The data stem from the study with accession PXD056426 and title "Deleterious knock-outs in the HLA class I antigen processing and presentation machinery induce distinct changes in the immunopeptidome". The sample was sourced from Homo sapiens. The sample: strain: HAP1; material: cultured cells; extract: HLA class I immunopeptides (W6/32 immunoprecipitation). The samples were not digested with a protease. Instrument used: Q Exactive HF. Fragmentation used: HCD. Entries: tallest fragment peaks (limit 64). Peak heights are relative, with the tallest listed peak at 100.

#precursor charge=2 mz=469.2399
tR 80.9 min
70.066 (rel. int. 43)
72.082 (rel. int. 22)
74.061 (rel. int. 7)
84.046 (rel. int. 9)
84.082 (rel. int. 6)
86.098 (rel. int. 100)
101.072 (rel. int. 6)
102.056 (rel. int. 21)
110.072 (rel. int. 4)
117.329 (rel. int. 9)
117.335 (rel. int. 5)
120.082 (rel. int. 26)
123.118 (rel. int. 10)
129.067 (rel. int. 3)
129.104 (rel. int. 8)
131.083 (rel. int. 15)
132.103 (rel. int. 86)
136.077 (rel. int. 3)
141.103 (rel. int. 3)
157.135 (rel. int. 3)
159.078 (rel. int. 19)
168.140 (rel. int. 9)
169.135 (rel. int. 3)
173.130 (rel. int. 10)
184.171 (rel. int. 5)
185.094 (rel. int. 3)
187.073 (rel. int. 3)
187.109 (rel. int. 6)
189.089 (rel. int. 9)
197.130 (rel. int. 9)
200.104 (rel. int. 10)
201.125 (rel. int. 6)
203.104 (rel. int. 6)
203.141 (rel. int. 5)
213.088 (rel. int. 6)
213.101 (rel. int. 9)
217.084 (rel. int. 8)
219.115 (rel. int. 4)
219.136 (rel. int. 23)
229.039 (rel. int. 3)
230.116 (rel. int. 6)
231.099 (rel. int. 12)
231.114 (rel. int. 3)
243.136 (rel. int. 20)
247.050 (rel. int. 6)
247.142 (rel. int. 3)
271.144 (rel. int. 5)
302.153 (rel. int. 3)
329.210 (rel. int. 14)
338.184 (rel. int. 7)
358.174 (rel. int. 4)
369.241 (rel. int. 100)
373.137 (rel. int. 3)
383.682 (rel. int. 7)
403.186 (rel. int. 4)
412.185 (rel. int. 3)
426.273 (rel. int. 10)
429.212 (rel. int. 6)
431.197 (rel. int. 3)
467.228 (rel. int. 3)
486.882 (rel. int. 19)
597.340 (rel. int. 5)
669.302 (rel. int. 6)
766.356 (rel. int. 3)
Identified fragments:
132.103	y1 +L
159.078	b2 +SA
230.116	b3 +A
358.174	b4 +Q
429.212	b5 +A
243.136	y2-H2O
412.185	b5-NH3
131.083	a2
271.144	int. AAQ
74.061	imm. T
84.046	imm. E-H2O
86.098	imm. L/I
101.072	imm. Q
102.056	imm. E
120.082	imm. F
Match: SAAQAFTEL
How sure: 99%
Modified residues: none
Formula: C41H64N10O15
Theoretical neutral mass: 936.4553 Da
Mass error: +10.6 ppm
Bonds covered: 5 of 8
From protein: E3 ubiquitin-protein ligase TTC3 (TTC3, P53804)